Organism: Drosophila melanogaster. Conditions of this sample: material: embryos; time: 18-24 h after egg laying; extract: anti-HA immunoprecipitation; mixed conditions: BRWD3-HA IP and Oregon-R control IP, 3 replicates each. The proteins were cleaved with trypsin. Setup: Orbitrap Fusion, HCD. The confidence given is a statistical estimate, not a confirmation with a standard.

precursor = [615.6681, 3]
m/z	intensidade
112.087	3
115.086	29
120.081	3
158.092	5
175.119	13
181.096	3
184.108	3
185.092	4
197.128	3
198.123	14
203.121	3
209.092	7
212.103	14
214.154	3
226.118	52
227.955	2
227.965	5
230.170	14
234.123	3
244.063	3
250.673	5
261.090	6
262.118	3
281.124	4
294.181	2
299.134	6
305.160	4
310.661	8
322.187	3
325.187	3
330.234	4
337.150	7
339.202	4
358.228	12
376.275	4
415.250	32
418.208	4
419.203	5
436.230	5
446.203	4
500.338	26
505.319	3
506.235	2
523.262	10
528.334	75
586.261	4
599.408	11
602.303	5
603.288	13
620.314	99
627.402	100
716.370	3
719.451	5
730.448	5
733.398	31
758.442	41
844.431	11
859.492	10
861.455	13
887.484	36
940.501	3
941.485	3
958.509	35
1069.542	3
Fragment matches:
* 175.12 = y1
* 322.19 = y2
* 436.23 = y3
* 523.26 = y4
* 620.31 = y5
* 310.66 = y5^2
* 733.40 = y6
* 861.46 = y7
* 958.51 = y8
* 358.23 = b1
* 415.25 = b2
* 528.33 = b3
* 627.40 = b4
* 758.44 = b5
* 887.48 = b6
* 158.09 = y1-NH3
* 305.16 = y2-NH3
* 419.20 = y3-NH3
* 506.24 = y4-NH3
* 602.30 = y5-H2O
* 603.29 = y5-NH3
* 716.37 = y6-NH3
* 844.43 = y7-NH3
* 940.50 = y8-H2O
* 941.49 = y8-NH3
* 1069.54 = y9-H2O
* 330.23 = a1
* 500.34 = a3
* 599.41 = a4
* 730.45 = a5
* 859.49 = a6
* 185.09 = int PS
* 198.12 = int PQ-CO
* 226.12 = int PQ
* 234.12 = int NF-CO
* 261.09 = int ME
* 262.12 = int NF
* 281.12 = int PSN-H2O
* 299.13 = int PSN
* 339.20 = int PQL
* 446.20 = int PSNF
* 112.09 = immonium R-NH3
* 120.08 = immonium F
* 230.17 = tag ion
First choice: (tmt)-QGIVMEPQLPSNFR
Probability correct: 99%
Formula: C79[13C]4H134N21[15N]O23S; Precursor mass error: +0.4 ppm; Explained intensity: 87%; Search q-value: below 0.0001; Precursor neutral mass: 1843.982 Da; Residues whose order the peaks leave open: none